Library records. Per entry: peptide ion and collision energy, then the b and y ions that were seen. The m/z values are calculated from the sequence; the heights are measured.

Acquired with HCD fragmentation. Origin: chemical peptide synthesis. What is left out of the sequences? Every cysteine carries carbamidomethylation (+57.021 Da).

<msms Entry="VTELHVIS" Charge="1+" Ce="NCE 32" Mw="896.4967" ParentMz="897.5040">
<masses>201.12 330.17 443.25 455.26 568.35 580.31 679.38 792.46</masses>
<heights>0.040 0.130 0.110 0.150 0.040 1.000 0.770 0.190</heights>
<label>"b2" "b3" "b4" "y4" "y5" "b5" "b6" "b7"</label>
</msms>

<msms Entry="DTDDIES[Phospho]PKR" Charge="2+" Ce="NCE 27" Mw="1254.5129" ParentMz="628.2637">
<masses>175.12 217.08 332.11 400.27 405.20 447.14 462.71 520.23 560.22 567.27 689.26 696.31 809.39 924.42 1039.45</masses>
<heights>0.280 0.500 0.200 0.440 0.080 1.000 0.300 0.330 0.300 0.310 0.080 0.450 0.260 0.320 0.450</heights>
<label>"y1" "b2" "b3" "y3" "y6++" "b4" "y7++" "y8++" "b5" "y4" "b6" "y5" "y6" "y7" "y8"</label>
</msms>

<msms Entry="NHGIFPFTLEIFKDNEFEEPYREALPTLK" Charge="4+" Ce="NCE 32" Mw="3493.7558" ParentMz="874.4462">
<masses>147.11 252.11 260.20 309.13 333.67 361.24 407.21 422.21 457.73 458.30 514.27 569.28 571.38 578.79 594.34 635.33 642.42 658.86 666.34 693.68 723.39 742.71 771.46 780.40 796.92 813.40 823.42 830.43 861.11 861.44 894.79 914.45 918.46 943.82 951.97 975.98 976.17 1013.16 1025.19 1025.51 1027.54 1040.02 1079.20 1081.89 1090.03 1113.56 1156.58 1170.10 1187.68 1234.62 1269.66 1291.16 1316.72 1341.69 1415.22 1445.76 1463.75 1592.83</masses>
<heights>0.240 1.000 0.160 0.350 0.040 0.030 0.010 0.260 0.060 0.400 0.040 0.280 0.020 0.070 0.130 0.010 0.020 0.110 0.020 0.070 0.020 0.070 0.010 0.040 0.070 0.080 0.030 0.030 0.020 0.140 0.030 0.080 0.090 0.020 0.020 0.180 0.230 0.020 0.160 0.350 0.040 0.180 0.010 0.100 0.010 0.240 0.110 0.110 0.060 0.100 0.050 0.050 0.020 0.040 0.030 0.020 0.060 0.010</heights>
<label>"y1" "b2" "y2" "b3" "b6++" "y3" "b7++" "b4" "b8++" "y4" "b9++" "b5" "y5" "b10++" "y10++" "b11++" "y6" "y11++" "b6" "y17+++" "y12++" "y18+++" "y7" "y19+++" "y13++" "b7" "y20+++" "b14++" "y21+++" "y14++" "y22+++" "b8" "y15++" "y23+++" "b16++" "y16++" "y24+++" "b25+++" "y25+++" "b17++" "b9" "y17++" "b27+++" "y27+++" "b18++" "y18++" "b10" "y19++" "y10" "y20++" "b11" "y21++" "y11" "y22++" "y23++" "y12" "y24++" "y13"</label>
</msms>

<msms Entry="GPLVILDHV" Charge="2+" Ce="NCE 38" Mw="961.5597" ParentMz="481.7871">
<masses>155.08 255.15 268.17 367.23 370.17 483.26 596.34 695.41 808.49</masses>
<heights>1.000 0.660 0.360 0.040 0.340 0.210 0.260 0.140 0.060</heights>
<label>"b2" "y2" "b3" "b4" "y3" "y4" "y5" "y6" "y7"</label>
</msms>

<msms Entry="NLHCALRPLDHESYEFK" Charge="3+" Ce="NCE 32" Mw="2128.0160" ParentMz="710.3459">
<masses>147.11 228.13 294.18 365.19 423.22 433.23 470.21 525.22 586.29 595.81 632.80 664.34 673.32 709.35 710.85 728.86 767.39 772.38 802.36 802.91 853.91 865.45 882.92 918.43 939.42 951.45 991.96 1007.99 1054.45 1075.58 1190.61 1264.58</masses>
<heights>0.545 0.130 0.987 0.390 0.117 0.117 0.052 0.052 0.078 0.182 0.052 0.117 0.195 0.039 0.377 0.208 0.117 0.208 0.117 0.364 0.091 0.143 1.000 0.351 0.338 0.701 0.039 0.026 0.039 0.039 0.091 0.104</heights>
<label>"y1" "b2" "y2" "b3" "y3" "b7++" "y7++" "b4" "y4" "b10++" "y10++" "b11++" "y5" "b6" "y11++" "b12++" "y12++" "b13++" "y6" "y13++" "b14++" "b7" "y14++" "b15++" "y7" "y15++" "b16++" "y16++" "y8" "b9" "b10" "y10"</label>
</msms>